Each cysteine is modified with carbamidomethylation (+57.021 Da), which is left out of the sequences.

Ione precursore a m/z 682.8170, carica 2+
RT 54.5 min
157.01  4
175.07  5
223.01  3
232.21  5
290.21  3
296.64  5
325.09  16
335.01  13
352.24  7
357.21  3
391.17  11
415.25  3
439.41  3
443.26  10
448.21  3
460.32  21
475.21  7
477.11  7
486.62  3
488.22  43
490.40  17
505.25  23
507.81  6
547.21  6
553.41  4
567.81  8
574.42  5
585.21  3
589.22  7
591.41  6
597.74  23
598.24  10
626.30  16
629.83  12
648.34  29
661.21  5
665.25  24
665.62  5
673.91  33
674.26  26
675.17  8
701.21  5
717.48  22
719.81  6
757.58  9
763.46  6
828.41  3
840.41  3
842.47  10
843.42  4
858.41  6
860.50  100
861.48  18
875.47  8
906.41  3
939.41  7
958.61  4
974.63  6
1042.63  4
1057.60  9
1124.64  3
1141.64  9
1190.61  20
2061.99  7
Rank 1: LGYGNPDGTVTDR
Estimated confidence: firm, 99%
Chemical formula: C57H89N17O22
Calculated monoisotopic mass: 1363.6368 Da
Mass error: -12.7 ppm
Intensity explained: 60%
Cleavages seen: 9 of 12
From protein: NADH:flavin oxidoreductase family protein (dnm_035140, A0A975GN75)
Measured neutral mass: 1363.619 Da
Fragment matches:
860.50 → y8
488.22 → b5-NH3 or y9++
673.91 → precursor-H2O++
648.34 → y6
505.25 → b5
597.74 → y11++
717.48 → b7
1190.61 → b12
861.48 → y8 isotope
490.40 → y4
626.30 → y12++
325.09 → y6++
391.17 → y3 or b4
842.47 → y8-H2O
1057.60 → b11-H2O
875.47 → b9
477.11 → a5
858.41 → b9-NH3
763.46 → y7
591.41 → y5
175.07 → y1
157.01 → y1-H2O
290.21 → y2
585.21 → b6-NH3

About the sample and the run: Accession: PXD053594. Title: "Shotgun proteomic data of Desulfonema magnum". This sample is of Desulfonema magnum str. Montpellier origin. Experimental condition: material: cells; medium: succinate; extract: whole-cell lysate, in-solution tryptic digest (shotgun). Digestion: trypsin. Instrument: Bruker Daltonics amaZon series. Fragments were measured at unit resolution, so match them within 0.5 m/z.